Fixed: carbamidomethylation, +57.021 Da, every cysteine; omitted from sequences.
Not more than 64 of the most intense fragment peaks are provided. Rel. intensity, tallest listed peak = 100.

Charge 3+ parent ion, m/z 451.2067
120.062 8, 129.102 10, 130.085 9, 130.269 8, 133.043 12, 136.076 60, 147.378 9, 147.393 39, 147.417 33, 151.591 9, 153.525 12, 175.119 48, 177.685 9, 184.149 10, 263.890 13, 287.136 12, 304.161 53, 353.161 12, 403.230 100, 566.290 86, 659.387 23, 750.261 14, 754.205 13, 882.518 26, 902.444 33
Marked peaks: y1 at 175.119, y2 at 304.161, y3 at 403.230, y4 at 566.290, b4 at 353.161, y2-NH3 at 287.136, immonium C(cam) at 133.043, immonium Y at 136.076
Proposed peptides:
  GTGHVSSCYVER (probable)
Elemental formula: C55H86N18O20S; Calculated mass: 1350.5986 Da; Share of listed intensity explained: 58%

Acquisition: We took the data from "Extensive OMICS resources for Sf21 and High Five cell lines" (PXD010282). Species in the dataset: Spodoptera frugiperda and Trichoplusia ni. Experimental condition: strain: High Five; material: cells; extract: tryptic peptides, high pH reversed-phase prefractionated; method: MaxQuant Andromeda peak list, HCD FTMS. Digested with trypsin. Fragment peaks have been charge-reduced to 1+ wherever their charge could be determined.